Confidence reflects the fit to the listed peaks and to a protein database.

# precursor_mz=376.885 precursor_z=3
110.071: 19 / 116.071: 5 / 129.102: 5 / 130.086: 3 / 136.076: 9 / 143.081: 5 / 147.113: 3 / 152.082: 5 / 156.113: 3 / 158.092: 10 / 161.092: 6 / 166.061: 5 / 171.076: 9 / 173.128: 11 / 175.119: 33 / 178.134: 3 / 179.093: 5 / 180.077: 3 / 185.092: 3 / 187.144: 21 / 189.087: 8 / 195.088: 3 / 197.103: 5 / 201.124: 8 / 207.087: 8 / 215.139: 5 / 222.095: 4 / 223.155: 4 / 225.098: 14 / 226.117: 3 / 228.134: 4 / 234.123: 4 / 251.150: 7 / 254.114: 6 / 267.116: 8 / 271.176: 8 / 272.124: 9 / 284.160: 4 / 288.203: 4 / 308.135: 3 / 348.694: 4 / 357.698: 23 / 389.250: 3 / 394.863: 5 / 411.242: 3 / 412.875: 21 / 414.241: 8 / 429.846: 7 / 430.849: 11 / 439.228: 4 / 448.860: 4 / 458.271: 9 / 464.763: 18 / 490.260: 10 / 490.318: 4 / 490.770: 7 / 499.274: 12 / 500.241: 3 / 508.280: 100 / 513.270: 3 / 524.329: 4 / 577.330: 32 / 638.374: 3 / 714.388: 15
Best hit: ISTIHSTTLR - almost certain, 99%
Chemical formula: C48H85N15O16
Matched intensity: 67%
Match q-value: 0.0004
Protein's organism: Mytilus galloprovincialis
Assigned peaks:
110.071  Imm-H
158.092  y1-NH3
161.092  int(ST-CO)
171.076  int(ST-H2O)
173.128  a2
175.119  y1
187.144  int(TI-CO)
189.087  int(ST)
197.103  int(HS-CO)
201.124  b2
207.087  int(HS-H2O)
215.139  int(TI)
223.155  int(IH-CO)
225.098  int(HS)
251.150  int(IH)
271.176  y2-NH3
284.160  b3-H2O
288.203  y2
348.694  y6-H2O²⁺
357.698  y6²⁺
389.250  y3
414.241  y7²⁺
439.228  int(STIH)
464.763  y8²⁺
499.274  y9-H2O²⁺
508.280  y9²⁺
577.330  y5
714.388  y6

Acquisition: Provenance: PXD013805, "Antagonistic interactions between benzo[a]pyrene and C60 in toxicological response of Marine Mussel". The sample originates from Mytilus galloprovincialis. Conditions of this sample: material: digestive gland. Protein cleavage by trypsin. Instrument | LTQ Orbitrap Velos.